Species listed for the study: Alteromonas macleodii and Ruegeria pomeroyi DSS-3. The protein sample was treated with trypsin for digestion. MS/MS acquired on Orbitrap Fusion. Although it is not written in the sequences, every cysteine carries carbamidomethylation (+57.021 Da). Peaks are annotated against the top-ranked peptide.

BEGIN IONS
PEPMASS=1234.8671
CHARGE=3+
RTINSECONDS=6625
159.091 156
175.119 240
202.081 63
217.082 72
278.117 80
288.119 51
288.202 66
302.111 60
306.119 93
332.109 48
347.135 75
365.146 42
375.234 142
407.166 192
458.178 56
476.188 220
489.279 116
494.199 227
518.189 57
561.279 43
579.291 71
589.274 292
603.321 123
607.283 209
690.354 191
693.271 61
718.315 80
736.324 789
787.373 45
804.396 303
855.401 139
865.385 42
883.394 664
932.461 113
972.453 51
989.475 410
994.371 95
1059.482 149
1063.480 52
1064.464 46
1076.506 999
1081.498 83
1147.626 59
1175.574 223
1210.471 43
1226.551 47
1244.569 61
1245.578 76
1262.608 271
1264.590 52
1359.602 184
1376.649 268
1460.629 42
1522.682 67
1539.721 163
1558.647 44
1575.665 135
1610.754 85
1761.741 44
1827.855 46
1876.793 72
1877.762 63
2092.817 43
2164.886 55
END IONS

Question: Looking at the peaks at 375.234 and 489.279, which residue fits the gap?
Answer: The observed gap, 114.045, agrees with the residue mass of asparagine (N), 114.043.

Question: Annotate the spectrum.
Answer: 175.119 y1 +R; 288.202 y2 +I; 375.234 y3 +S; 489.279 y4 +N; 603.321 y5 +N; 690.354 y6 +S; 804.396 y7 +N; 932.461 y8 +Q; 989.475 y9 +G; 1076.506 y10 +S; 1175.574 y11 +V; 1262.608 y12 +S; 1376.649 y13 +N; 1539.721 y14 +Y; 1610.754 y15 +A; 1064.464 y19²⁺; 306.119 b3 +(pyro)-QGH; 407.166 b4 +T; 494.199 b5 +S; 607.283 b6 +I; 736.324 b7 +E; 883.394 b8 +F; 1081.498 b10 +PT; 1244.569 b11 +Y; 1460.629 b13 +DT; 1575.665 b14 +D; 1761.741 b15 +W; 2092.817 b18 +DSE; 787.373 y7-NH3; 972.453 y9-NH3; 1059.482 y10-NH3; 579.291 y11-H2O²⁺; 1245.578 y12-NH3; 1522.682 y14-NH3; 476.188 b5-H2O; 589.274 b6-H2O; 718.315 b7-H2O; 865.385 b8-H2O; 1063.480 b10-H2O; 1226.551 b11-H2O; 1558.647 b14-NH3; 855.401 a8; 202.081 internal NS; 217.082 internal DT; 288.119 internal SEA; 302.111 internal DW; 332.109 internal DTD; 347.135 internal YNS-H2O; 365.146 internal YNS; 518.189 internal DTDW; 693.271 internal PTYDTD; 159.091 imm. W

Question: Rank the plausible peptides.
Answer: {"(pyro)-QGHTSIEFPTYDTDWDSEAYNSVSGQNSNNSIR": "99%"}

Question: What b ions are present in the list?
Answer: b3, b4, b5, b6, b7, b8, b10, b11, b13, b14, b15 and b18.

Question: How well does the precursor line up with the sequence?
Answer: Calculated m/z 1234.8666 implies an error of +0.4 ppm.

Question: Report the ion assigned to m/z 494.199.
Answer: m/z 494.199: b5, the first 5 residues (QGHTS), charge 1+.

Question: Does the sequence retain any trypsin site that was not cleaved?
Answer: There are none.